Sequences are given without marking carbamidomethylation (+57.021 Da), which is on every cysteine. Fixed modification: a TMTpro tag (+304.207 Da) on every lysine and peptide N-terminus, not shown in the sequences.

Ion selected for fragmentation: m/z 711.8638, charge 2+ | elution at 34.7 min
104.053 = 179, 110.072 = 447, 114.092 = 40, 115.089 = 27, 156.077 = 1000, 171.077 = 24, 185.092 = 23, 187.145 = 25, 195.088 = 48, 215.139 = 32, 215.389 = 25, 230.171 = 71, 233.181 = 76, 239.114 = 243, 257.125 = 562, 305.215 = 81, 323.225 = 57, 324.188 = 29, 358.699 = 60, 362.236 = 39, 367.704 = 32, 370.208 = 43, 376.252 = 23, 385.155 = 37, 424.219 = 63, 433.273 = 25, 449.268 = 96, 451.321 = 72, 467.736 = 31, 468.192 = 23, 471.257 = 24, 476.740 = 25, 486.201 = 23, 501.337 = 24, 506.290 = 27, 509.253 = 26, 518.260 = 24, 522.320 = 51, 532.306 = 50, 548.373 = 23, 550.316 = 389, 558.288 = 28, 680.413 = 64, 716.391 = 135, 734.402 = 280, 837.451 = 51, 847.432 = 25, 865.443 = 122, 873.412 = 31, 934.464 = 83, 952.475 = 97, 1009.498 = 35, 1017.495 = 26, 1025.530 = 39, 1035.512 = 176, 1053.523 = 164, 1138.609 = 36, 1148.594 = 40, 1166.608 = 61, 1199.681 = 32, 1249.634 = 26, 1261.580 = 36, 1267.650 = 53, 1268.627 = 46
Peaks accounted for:
m/z 156.08: y1 +H
m/z 257.13: y2 +T
m/z 370.21: y3 +I
m/z 471.26: y4 +T
m/z 558.29: y5 +S
m/z 873.41: y8 +PSM
m/z 362.24: b1 +G
m/z 449.27: b2 +S
m/z 550.32: b3 +T
m/z 734.40: b5 +PS
m/z 865.44: b6 +M
m/z 952.48: b7 +S
m/z 1053.52: b8 +T
m/z 1166.61: b9 +I
m/z 1267.65: b10 +T
m/z 239.11: y2-H2O
m/z 532.31: b3-H2O
m/z 716.39: b5-H2O
m/z 847.43: b6-H2O
m/z 934.46: b7-H2O
m/z 1035.51: b8-H2O
m/z 1148.59: b9-H2O
m/z 1249.63: b10-H2O
m/z 522.32: a3
m/z 837.45: a6
m/z 1025.53: a8
m/z 1138.61: a9
m/z 185.09: int(PS)
m/z 187.15: int(TI-CO)
m/z 215.14: int(TI)
m/z 104.05: imm. M
m/z 110.07: imm. H
m/z 305.22: cleaved tag
Call: GSTPSMSTITH (prob. 99%)
Mods: only the fixed ones | Elemental formula: C53[13C]7H100N14[15N]2O21S | Calculated monoisotopic mass: 1421.7145 Da | Precursor mass error: -1.0 ppm | Bonds covered: 9 of 10 | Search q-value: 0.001 | Protein: CCR4-NOT transcription complex subunit 1 (CNOT1, A5YKK6) | Location: 2234-2244 | Organism: Homo sapiens | Measured neutral mass: 1421.713 Da

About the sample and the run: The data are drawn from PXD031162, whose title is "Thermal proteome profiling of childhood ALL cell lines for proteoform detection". The origin of the sample is Homo sapiens. The sample: material: cells; health: childhood B cell precursor acute lymphoblastic leukemia; extract: soluble protein after heat treatment; fraction: 55. The peptides come from proteins digested with trypsin. The spectra come from Q Exactive HF, and fragmentation was by HCD.